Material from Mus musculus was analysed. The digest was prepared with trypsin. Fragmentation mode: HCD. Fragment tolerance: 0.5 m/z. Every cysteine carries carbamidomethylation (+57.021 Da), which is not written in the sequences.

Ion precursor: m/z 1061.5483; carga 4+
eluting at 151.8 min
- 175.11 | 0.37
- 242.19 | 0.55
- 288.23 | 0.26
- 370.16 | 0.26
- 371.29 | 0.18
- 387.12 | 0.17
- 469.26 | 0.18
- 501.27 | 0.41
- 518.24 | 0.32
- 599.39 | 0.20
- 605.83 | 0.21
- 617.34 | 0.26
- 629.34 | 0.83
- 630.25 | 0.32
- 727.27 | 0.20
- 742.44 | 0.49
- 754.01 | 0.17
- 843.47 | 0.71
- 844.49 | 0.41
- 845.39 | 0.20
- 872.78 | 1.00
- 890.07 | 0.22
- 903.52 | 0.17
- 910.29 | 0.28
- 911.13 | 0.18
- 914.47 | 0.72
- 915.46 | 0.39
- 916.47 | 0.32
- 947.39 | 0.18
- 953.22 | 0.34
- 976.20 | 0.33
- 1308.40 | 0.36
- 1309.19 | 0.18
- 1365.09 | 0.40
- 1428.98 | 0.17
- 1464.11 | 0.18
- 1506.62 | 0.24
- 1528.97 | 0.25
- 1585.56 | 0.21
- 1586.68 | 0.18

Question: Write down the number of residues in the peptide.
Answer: Length: 36 residues.

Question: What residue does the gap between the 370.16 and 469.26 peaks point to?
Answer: The step is 99.10; valine (V) has residue mass 99.07 and matches it.

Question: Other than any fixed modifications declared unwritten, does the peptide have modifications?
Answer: Yes, the peptide carries oxidation on M7.

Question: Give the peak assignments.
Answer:
b22^3+ or y15^2+ 872.78
y5 629.34
y8 914.47
y7 843.47
b2 242.19
y6 742.44
y4 501.27
y7 13C 844.49
b23^2+ 1365.09
y8 13C 915.46
y1 175.11
b22^2+ 1308.40
b24^3+ 953.22
y5 13C 630.25
b23^3+ 910.29
y2 288.23
b3 370.16
b26^2+ 1528.97
b27^2+ or y27^2+ 1585.56
b10^2+ 605.83
b4 469.26
y3 387.12
b24^2+ 1428.98

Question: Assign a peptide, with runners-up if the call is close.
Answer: LQQVLQM(ox)ESHIQSTSDRIQFNDLQSLLCATLQNVLR
Assignment confidence: 99%

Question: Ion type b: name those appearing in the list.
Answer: b2, b3, b4, b10, b22, b23, b24 and b26.